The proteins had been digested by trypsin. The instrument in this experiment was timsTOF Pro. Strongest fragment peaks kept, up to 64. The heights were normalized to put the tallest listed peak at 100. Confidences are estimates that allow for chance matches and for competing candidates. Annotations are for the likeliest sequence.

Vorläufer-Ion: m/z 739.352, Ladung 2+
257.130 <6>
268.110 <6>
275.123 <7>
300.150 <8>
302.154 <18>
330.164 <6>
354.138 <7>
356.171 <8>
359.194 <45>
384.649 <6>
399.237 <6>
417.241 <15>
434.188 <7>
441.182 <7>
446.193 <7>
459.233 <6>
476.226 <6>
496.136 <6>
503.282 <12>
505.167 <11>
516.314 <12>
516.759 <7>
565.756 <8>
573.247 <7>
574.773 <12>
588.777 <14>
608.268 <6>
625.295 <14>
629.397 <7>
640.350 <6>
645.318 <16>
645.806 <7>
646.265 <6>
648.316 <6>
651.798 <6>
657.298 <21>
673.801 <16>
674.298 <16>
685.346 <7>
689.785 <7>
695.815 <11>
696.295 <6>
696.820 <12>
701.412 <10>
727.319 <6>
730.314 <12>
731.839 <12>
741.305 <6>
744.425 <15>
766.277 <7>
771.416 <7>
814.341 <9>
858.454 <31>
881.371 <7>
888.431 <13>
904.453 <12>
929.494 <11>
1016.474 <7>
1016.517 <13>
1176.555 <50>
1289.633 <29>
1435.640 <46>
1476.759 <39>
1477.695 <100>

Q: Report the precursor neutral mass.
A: 1476.689 Da, the result of (m/z minus 1.00728) times 2.

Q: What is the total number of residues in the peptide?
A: Residues: 14.

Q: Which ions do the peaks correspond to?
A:
mz,ion
359.194,y3 +PDK
771.416,y7
858.454,y8 +S
929.494,y9 +A
1016.517,y10 +S
1176.555,y11 +C(cam)
588.777,y11++
1289.633,y12 +L
645.318,y12++
302.154,b3 +GML
1477.695,precursor

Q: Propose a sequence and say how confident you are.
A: {"GMLC(cam)SASELGLPDK": 0.99}
Probably mixed in: DLTDQC(cam)DLVELR, charge 2, m/z 738.85; its peaks: b3 330.164, y3 417.241, y4 516.314, b5 573.247, y5 629.397, y6 744.425, y7 904.453